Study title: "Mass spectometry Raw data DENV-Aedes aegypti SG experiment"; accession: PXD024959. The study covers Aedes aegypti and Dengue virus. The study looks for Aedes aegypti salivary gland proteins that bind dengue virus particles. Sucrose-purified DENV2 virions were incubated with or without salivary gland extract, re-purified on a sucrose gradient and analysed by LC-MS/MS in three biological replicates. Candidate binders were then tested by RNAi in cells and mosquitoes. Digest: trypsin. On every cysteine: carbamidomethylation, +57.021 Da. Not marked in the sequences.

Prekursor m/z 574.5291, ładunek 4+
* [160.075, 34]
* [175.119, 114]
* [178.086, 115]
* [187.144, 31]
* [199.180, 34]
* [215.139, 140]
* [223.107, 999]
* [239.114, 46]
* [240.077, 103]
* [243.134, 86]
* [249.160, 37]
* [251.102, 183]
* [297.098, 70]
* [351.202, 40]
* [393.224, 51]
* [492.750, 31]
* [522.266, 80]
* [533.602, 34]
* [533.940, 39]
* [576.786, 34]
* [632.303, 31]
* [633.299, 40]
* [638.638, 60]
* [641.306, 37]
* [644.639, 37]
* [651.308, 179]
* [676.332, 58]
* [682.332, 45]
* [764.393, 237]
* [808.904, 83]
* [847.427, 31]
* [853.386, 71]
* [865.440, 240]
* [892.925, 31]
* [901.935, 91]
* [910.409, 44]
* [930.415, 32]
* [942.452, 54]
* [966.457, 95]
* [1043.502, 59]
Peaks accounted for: 223.107 (a2) | 865.440 (y7) | 764.393 (y6) | 251.102 (b2) | 651.308 (y5) | 215.139 (internal-TL) | 175.119 (y1) | 966.457 (y16++) | 901.935 (y15++) | 243.134 (internal-LE) | 808.904 (y13++) | 522.266 (y4) | 393.224 (y3) | 239.114 (internal-TH) | 682.332 (y17+++) | 633.299 (y5-H2O) | 644.639 (y16+++) | 187.144 (internal-TL-CO) | 492.750 (y8-H2O++) | 847.427 (y7-H2O) | 892.925 (y15-H2O++)
Plausible peptides:
1) SYLEADERVETHTLEEFAR - 99%
Formula: C99H151N27O36
Calculated mass: 2294.0815 Da
Explained intensity: 74%
Bond coverage: 10 of 18
Protein: Uncharacterized protein (5564091, A0A6I8U691)
Residues: 151-169
Organism: Aedes aegypti
Order not shown by the fragments: S1-Y2, A5-D6, E7-H12, F17-A18